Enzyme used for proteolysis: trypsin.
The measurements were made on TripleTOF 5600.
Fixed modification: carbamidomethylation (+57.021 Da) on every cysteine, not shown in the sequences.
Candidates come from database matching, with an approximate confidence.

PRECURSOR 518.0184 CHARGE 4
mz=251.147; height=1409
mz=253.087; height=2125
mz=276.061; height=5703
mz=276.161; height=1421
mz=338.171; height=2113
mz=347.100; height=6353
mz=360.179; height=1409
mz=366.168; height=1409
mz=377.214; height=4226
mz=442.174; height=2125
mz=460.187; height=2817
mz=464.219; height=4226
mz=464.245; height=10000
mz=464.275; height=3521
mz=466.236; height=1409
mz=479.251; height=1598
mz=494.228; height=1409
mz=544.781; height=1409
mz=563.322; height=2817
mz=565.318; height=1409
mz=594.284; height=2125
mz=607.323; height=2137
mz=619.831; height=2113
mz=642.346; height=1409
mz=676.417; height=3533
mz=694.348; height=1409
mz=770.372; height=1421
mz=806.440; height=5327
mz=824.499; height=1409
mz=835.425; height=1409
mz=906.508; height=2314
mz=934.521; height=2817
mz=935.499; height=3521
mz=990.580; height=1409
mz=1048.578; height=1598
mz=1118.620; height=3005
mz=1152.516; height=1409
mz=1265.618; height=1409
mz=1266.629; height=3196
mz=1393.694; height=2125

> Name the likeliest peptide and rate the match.
CDAIVDLIHDIQIVSTTR [high, 99%]

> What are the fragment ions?
276.06: b2 | 347.10: b3 | 377.21: y3 | 442.17: b4-H2O | 460.19: b4 | 464.25: y4 | 563.32: y5 | 1152.52: b10 | 1265.62: b11 | 1393.69: b12

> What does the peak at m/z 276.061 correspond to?
The peak at m/z 276.061 is assigned to b2, which represents the first 2 residues (CD), charge 1+.

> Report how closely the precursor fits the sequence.
Calculation gives m/z 518.0228, hence an error of -8.6 ppm.